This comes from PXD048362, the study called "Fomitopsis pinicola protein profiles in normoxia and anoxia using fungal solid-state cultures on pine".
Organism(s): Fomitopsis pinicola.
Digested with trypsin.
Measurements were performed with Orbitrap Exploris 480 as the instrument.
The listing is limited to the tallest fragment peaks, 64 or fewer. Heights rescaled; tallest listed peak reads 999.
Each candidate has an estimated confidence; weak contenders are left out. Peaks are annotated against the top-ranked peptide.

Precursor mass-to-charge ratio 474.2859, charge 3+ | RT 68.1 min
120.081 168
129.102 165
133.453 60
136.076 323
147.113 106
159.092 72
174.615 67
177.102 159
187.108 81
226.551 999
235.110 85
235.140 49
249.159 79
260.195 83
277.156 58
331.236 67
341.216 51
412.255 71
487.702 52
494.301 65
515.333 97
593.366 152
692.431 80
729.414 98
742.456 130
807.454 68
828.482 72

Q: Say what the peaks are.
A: 129.102: y1-H2O+ | 136.076: immonium Y | 147.113: y1+ | 260.195: y2+ | 331.236: y3+ | 412.255: b4-H2O+ | 494.301: y4+ | 593.366: y5+ | 692.431: y6+ | 729.414: b7+ | 807.454: y7+ | 828.482: b8+

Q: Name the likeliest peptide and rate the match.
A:
- KTVTALDVVYALK [confident, 99%]

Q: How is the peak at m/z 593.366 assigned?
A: Peak at m/z 593.366, assigned y5+: the last 5 residues (VYALK), charge 1+.